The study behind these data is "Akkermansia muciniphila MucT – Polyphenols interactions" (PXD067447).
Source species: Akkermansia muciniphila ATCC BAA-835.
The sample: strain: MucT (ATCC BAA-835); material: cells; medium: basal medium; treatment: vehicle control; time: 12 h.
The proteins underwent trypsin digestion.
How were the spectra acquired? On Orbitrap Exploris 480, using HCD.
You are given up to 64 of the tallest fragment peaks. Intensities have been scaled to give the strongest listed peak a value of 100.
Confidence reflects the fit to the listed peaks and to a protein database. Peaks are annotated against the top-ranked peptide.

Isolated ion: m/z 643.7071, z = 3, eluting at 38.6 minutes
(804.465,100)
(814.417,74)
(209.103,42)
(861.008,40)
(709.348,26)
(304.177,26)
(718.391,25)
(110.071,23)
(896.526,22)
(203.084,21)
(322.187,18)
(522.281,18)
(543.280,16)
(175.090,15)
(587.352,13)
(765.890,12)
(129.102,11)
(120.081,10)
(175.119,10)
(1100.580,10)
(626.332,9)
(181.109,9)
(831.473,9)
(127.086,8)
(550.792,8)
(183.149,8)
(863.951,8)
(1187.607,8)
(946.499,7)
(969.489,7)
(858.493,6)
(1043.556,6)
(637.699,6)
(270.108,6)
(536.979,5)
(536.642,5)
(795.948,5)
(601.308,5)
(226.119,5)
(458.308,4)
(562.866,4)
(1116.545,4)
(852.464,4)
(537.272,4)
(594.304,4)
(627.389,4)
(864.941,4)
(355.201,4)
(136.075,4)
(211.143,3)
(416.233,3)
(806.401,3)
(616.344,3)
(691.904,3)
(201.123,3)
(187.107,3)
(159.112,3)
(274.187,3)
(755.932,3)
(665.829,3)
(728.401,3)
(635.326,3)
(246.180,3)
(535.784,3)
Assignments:
- y14++, 804.465
- b2, 209.103
- y15++, 861.008
- b3-H2O, 304.177
- immonium H, 110.071
- y16++, 896.526
- b3, 322.187
- y1, 175.119
- a2, 181.109
- internal LP-CO, 183.149
- prec-H2O+++, 637.699
- y14+++ iso1, 536.979
- y14+++, 536.642
- y14-NH3++, 795.948
- internal PQ, 226.119
- y10++, 562.866
- y11++, 627.389
- internal LP, 211.143
- y12++, 691.904
- y13++, 755.932
Possible sequences: {"HALPQEEINALLVRLGR": "99%"}
PTMs: none | Calculated mass: 1928.0956 Da | Error: +2.0 ppm | Intensity explained: 46% | Bond coverage: 8 of 16 | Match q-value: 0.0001 | Protein match: uroporphyrinogen-III C-methyltransferase (Amuc_0896, B2UQJ4) | Position in protein: 63-79 | Species: Akkermansia muciniphila
Probably mixed in: VSGPDLMEALVR, 2+, precursor 643.84. Ions: b2 187.107, y2 274.187, y4 458.308, y5 587.352, y6 718.391, y7 831.473, y8 946.499, y9 1043.556, y10 1100.580, y11 1187.607